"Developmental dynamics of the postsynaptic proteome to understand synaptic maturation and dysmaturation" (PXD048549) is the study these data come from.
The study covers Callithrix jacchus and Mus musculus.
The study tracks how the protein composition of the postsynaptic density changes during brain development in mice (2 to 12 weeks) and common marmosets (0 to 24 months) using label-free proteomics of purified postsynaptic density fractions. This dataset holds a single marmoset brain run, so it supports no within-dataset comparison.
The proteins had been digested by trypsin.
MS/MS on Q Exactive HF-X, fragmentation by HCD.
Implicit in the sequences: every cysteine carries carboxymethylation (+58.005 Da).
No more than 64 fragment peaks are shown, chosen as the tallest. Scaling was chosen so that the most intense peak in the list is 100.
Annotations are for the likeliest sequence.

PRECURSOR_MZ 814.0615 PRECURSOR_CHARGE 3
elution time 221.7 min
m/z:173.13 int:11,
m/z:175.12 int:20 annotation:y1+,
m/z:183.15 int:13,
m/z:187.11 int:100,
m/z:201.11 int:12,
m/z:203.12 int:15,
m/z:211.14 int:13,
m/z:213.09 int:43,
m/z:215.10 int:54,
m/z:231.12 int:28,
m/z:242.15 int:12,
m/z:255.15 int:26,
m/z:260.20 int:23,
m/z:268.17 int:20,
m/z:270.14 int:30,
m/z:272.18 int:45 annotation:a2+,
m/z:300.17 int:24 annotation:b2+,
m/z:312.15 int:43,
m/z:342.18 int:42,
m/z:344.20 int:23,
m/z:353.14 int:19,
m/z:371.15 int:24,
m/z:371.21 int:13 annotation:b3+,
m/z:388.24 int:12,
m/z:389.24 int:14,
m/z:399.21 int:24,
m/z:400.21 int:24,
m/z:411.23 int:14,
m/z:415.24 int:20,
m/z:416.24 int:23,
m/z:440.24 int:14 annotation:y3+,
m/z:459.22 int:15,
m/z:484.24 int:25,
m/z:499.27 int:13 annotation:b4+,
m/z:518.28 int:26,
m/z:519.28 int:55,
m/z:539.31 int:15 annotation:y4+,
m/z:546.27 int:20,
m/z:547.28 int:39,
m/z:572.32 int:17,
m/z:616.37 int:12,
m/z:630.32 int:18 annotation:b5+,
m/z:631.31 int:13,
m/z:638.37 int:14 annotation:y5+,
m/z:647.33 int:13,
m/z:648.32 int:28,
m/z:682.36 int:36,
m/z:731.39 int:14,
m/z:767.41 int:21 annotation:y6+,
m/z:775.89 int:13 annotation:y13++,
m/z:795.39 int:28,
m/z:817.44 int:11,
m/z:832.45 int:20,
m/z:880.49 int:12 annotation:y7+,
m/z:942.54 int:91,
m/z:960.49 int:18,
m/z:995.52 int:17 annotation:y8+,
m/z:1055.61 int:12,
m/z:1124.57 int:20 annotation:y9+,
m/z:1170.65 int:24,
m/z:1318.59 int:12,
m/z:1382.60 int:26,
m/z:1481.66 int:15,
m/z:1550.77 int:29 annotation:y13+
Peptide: WLAQMEMPDTLEDLEVVQHR (high)
Modifications: none
Molecular formula: C106H166N28O34S2
Precursor mass error: +2.6 ppm
From protein: Spectrin beta chain (SPTB, A0A8I3WYQ4)
Species: Callithrix jacchus
Order taken from the database: W1-L2, E6-M7, P8-L11, Q18-H19